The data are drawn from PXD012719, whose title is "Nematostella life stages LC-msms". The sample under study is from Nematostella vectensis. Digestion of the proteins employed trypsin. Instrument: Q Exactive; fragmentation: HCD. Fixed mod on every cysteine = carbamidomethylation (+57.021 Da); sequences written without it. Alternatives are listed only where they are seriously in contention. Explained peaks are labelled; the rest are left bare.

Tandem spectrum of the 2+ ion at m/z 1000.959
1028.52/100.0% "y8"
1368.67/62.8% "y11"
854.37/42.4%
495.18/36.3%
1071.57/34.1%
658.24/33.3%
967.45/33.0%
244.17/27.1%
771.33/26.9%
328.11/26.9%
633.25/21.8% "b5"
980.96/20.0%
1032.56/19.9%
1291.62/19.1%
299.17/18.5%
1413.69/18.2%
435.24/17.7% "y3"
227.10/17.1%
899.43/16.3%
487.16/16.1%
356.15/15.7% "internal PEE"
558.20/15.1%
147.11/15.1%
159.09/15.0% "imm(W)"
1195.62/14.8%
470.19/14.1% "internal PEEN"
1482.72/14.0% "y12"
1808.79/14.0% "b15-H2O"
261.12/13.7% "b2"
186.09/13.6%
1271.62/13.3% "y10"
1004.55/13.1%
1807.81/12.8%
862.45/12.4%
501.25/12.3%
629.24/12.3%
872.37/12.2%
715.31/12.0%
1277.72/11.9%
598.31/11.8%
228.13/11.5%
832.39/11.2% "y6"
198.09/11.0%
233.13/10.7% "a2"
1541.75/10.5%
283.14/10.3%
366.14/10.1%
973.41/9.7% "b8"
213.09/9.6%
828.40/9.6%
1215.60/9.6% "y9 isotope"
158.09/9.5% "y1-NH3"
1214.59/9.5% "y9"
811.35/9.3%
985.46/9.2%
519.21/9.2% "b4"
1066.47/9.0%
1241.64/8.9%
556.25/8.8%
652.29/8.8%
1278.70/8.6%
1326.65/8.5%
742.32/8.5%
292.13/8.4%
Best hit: YPEENPGWPVSFYPYR
Confidence in the match: near certain
Modified residues: none | Elemental formula: C97H125N21O26 | Monoisotopic mass: 1999.9105 Da | Intensity explained: 34% | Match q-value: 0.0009 | Precursor neutral mass: 1999.903 Da | Termini: one end was not made by the enzyme | Order not fixed by the main ion series: Y1-P2, P9-V10, S11-Y13, P14-R16